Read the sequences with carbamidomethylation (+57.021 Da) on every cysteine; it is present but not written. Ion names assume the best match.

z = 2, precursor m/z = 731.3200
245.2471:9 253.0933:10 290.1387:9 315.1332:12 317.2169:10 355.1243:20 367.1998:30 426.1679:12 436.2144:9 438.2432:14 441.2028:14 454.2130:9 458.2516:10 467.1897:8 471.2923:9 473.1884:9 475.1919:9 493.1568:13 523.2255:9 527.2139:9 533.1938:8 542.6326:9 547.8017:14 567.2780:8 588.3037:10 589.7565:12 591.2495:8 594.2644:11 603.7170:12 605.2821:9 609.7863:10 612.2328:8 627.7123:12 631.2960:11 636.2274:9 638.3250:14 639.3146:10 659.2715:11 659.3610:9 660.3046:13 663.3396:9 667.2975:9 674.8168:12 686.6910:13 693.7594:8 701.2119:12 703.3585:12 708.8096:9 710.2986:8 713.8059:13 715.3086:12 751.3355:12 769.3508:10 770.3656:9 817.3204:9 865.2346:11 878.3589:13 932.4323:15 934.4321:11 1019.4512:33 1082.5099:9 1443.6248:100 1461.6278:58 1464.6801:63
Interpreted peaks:
1019.4512  y9
367.1998  y3
355.1243  b4-NH3
932.4323  y8
438.2432  y4
638.3250  y6
878.3589  b9-NH3
315.1332  b3
751.3355  y7-H2O
426.1679  b5-NH3
594.2644  y12-NH3(2+)
769.3508  y7
667.2975  y13(2+)
567.2780  y5
What it could be: {"QEGGASYMAEAYGK": "99%"}
Modifications: none
Chemical formula: C62H92N16O23S
Cleavages seen: 9 of 13
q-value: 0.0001
Source protein: Hypothetical acetolactate synthase, large subunit (BruAb2_0288, Q579G2)
Location: 55-68
Protein's organism: Brucella abortus

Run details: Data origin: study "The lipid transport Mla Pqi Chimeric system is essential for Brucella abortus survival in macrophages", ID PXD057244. The origin of the sample is Brucella abortus. Proteins were cut into peptides with trypsin. Run on timsTOF Pro.